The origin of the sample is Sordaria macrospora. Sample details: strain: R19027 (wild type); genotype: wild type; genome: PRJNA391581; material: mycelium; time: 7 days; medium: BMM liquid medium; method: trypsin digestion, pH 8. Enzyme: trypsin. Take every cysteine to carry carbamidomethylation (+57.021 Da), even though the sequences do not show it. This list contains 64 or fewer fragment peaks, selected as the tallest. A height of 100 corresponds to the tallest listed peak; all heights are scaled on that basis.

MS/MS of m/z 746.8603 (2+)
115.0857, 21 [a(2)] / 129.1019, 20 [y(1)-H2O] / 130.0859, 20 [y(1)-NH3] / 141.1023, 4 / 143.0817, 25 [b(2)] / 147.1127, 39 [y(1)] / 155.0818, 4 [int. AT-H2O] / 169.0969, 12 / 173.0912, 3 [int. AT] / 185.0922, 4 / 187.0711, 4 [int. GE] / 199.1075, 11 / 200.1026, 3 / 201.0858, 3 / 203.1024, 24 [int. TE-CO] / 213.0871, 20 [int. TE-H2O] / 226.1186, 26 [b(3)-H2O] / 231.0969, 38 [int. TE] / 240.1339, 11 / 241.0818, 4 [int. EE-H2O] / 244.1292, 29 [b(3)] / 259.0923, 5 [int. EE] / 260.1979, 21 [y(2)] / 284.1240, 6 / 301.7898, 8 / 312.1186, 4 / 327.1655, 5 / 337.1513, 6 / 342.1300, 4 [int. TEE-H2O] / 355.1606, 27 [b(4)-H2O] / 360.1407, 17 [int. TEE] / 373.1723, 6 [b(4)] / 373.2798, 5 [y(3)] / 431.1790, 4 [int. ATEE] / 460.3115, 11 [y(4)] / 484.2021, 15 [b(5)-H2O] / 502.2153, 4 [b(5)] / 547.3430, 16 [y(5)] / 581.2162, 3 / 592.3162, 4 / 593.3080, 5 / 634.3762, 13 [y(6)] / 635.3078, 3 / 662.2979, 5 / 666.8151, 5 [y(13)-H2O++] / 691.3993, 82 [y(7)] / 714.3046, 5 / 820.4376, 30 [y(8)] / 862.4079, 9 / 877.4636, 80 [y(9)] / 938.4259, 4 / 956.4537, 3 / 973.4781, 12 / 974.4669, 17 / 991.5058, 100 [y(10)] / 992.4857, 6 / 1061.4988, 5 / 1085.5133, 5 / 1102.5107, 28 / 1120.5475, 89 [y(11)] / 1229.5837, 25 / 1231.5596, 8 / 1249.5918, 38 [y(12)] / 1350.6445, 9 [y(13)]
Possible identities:
1. AATEENGEGSSSLIK (99%)
Modifications: none
Elemental formula: C60H101N17O27
Monoisotopic mass: 1491.7053 Da
Error: +0.5 ppm
Explained intensity: 79%
Backbone bonds with an ion: 13 of 14
Protein match: Tetratricopeptide SHNi-TPR domain-containing protein (SMACR_07816, A0A8S8ZRA2)
Location: 116-130
Observed mass: 1491.706 Da
Order taken from the database: none